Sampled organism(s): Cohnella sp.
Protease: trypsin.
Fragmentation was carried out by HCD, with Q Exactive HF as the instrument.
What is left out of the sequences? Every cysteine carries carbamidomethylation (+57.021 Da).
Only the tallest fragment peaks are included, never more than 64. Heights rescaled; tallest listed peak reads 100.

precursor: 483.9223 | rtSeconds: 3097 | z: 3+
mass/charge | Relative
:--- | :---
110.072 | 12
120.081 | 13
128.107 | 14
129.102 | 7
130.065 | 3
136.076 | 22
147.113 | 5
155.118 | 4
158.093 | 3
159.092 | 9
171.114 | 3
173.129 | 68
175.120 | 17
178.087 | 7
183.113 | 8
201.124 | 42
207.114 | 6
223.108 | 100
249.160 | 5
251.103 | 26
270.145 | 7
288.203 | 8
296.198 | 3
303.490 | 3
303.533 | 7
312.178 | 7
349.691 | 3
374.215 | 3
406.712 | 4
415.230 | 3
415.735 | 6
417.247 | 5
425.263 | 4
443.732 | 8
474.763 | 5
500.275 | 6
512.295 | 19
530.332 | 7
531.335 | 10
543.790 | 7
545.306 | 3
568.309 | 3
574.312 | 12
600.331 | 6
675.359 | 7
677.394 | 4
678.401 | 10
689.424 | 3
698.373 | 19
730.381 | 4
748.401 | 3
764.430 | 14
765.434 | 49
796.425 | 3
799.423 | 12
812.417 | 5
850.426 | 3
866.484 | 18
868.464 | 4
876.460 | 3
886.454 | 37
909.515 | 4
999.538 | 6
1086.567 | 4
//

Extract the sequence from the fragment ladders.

The precursor, m/z 483.9223 with charge state 3+, has neutral mass 1448.745 Da.

Reading the y ions from the C-terminus, with water plus a proton (19.018) as the start:
y1 175.120: +156.102 = R
y2 312.178: +137.058 = H
y3 425.263: +113.085 = L/I
y4 512.295: +87.032 = S
y5 698.373: +186.078 = W
y6 799.423: +101.050 = T
y7 886.454: +87.031 = S
y8 999.538: +113.084 = L/I
y9 1086.567: +87.029 = S
From the end of the y ladder to the whole peptide (MH+): 363.19 = a gap of unknown composition

Sequence with mass gaps: [363.19 Da]SLSTWSLHR. L is written for L/I.

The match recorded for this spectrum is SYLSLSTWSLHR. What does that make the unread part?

SYL weighs 363.179, for the gap of 363.19.
Its calculated mass is 1448.741 Da, and the precursor gives 1448.745.

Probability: 0.99
Peaks accounted for: 110.072 [imm H]; 136.076 [imm Y]; 158.093 [y1-NH3]; 159.092 [imm W]; 173.129 [int(LS-CO)]; 175.120 [y1]; 183.113 [int(LS-H2O)]; 201.124 [int(LS)]; 223.108 [a2]; 251.103 [b2]; 312.178 [y2]; 349.691 [y5^2+]; 425.263 [y3]; 443.732 [y7^2+]; 500.275 [y8^2+]; 512.295 [y4]; 543.790 [y9^2+]; 600.331 [y10^2+]; 698.373 [y5]; 799.423 [y6]; 886.454 [y7]; 999.538 [y8]; 1086.567 [y9]